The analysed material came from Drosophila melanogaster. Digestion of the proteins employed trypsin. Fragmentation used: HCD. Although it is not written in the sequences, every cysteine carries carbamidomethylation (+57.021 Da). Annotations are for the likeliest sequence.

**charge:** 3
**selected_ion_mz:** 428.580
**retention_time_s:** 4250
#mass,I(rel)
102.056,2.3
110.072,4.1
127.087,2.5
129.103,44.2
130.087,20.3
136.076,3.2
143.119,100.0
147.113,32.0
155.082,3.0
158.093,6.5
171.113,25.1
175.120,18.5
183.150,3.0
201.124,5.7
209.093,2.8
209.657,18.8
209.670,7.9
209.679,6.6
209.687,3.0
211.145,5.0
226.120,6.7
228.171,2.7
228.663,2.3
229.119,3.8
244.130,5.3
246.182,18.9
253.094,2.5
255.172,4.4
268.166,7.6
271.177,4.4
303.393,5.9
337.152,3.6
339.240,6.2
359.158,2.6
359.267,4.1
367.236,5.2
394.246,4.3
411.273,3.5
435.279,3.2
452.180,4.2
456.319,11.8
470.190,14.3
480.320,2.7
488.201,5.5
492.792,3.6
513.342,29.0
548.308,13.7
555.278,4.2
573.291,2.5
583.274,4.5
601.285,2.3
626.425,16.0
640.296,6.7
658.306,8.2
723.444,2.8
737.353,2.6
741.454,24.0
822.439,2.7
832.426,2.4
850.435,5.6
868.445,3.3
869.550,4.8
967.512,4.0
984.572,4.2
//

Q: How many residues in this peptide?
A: 12 residues long.

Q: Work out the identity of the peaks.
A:
m/z 147.113: y1 +K
m/z 246.182: y2 +V
m/z 359.267: y3 +L
m/z 456.319: y4 +P
m/z 228.663: y4^2+
m/z 513.342: y5 +G
m/z 626.425: y6 +I
m/z 741.454: y7 +D
m/z 869.550: y8 +K
m/z 435.279: y8^2+
m/z 984.572: y9 +D
m/z 492.792: y9^2+
m/z 171.113: b2 +AV
m/z 658.306: b6
m/z 129.103: y1-18
m/z 130.087: y1-17
m/z 228.171: y2-18
m/z 723.444: y7-18
m/z 548.308: y10-18^2+
m/z 640.296: b6-18
m/z 143.119: a2
m/z 127.087: int(GP-28)
m/z 155.082: int(GP)
m/z 183.150: int(PL-28)
m/z 201.124: int(VE-28)
m/z 211.145: int(PL)
m/z 229.119: int(VE)
m/z 244.130: int(DK)
m/z 268.166: int(IGP)
m/z 359.158: int(DKD)
m/z 367.236: int(GPLV)
m/z 488.201: int(EDKD)
m/z 102.056: Imm-E

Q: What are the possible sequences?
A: AVEDKDIGPLVK
Match probability: 99%
Alternatives: none in contention

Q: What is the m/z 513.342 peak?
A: You are looking at y5 at m/z 513.342, which corresponds to the last 5 residues (GPLVK), charge 1+.

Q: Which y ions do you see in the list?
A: y1, y2, y3, y4, y5, y6, y7, y8 and y9.

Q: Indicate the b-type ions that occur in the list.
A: b2 and b6.

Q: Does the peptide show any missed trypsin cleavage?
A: n = 1; after K5.